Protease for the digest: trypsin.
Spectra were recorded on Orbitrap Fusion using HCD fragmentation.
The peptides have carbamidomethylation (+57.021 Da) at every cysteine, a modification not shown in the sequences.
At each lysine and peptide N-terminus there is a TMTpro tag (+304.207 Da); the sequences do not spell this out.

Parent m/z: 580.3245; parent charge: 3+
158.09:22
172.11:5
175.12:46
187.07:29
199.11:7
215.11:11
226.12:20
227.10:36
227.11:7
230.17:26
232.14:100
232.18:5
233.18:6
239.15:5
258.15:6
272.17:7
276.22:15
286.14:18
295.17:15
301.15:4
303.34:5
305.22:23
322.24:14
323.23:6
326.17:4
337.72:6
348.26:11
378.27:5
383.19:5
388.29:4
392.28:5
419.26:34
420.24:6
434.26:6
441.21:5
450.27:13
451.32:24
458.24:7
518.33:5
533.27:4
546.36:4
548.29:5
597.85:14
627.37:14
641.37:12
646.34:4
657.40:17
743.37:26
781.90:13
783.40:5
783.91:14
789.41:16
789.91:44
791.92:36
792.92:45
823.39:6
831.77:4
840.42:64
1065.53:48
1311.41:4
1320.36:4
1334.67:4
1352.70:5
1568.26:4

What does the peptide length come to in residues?
A total of 13 residues.

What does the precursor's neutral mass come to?
From (m/z − 1.00728) × 3 we get 1737.952 Da.

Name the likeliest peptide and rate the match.
NVRPQPPTSPEGR
Match probability: 99%

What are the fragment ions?
- y2, 232.14
- y8, 840.42
- y10, 1065.53
- y1, 175.12
- internal PE, 227.10
- b1, 419.26
- internal EG, 187.07
- y7, 743.37
- intact tag, 305.22
- y1-NH3, 158.09
- internal PQ, 226.12
- internal PTS, 286.14
- b3-NH3, 657.40
- b8²⁺, 597.85
- b5²⁺, 450.27
- b9²⁺, 641.37
- y2-NH3, 215.11
- y4, 458.24
- internal PT, 199.11
- y8-NH3, 823.39
- b3²⁺, 337.72
- y4-NH3, 441.21
- internal PPTS, 383.19
- b2, 518.33
- y10²⁺, 533.27

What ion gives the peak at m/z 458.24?
The ion at m/z 458.24 is y4, corresponding to the last 4 residues (PEGR), charge 1+.

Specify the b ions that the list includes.
b1, b2, b3, b5, b8 and b9.

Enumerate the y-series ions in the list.
y1, y2, y4, y7, y8 and y10.